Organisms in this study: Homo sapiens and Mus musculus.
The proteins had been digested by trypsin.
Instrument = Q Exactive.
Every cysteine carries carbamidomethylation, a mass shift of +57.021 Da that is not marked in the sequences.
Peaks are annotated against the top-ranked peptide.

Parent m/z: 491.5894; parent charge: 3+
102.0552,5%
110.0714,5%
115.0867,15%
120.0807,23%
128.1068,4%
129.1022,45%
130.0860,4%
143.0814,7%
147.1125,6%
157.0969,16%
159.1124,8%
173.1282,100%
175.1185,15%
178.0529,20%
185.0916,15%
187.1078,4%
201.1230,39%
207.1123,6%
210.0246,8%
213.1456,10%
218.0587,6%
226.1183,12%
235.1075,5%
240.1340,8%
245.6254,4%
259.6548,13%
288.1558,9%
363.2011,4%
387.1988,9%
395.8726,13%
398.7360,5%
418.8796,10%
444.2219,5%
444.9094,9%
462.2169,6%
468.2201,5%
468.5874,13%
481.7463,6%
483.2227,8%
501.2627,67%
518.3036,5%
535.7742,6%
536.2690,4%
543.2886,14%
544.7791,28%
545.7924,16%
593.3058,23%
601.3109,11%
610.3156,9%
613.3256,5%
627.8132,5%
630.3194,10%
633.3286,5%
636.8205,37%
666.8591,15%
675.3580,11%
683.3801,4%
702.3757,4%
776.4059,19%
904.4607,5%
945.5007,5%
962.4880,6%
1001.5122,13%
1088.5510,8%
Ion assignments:
175.1185	y1
245.6254	y4²⁺
675.3580	y6
776.4059	y7
904.4607	y8
1001.5122	y9
501.2627	y9²⁺
1088.5510	y10
544.7791	y10²⁺
593.3058	y11²⁺
395.8726	y11³⁺
636.8205	y12²⁺
201.1230	b2
288.1558	b3
601.3109	y5-NH3
444.2219	y8-NH3²⁺
535.7742	y10-H2O²⁺
536.2690	y10-NH3²⁺
627.8132	y12-H2O²⁺
173.1282	a2
157.0969	int. SP-CO
185.0916	int. SP
226.1183	int. PQ
Leading candidate: SLSPSPQTGKPSMR, near certain, 99%
Modifications: none
Molecular formula: C61H105N19O21S
Backbone bonds with an ion: 9 of 13
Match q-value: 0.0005
From protein: Sperm-associated antigen 5 (SPAG5, Q96R06)
Protein's organism: Homo sapiens
Measured neutral mass: 1471.746 Da
Stretches of unproven order: S1-L2, G9-K10, P11-M13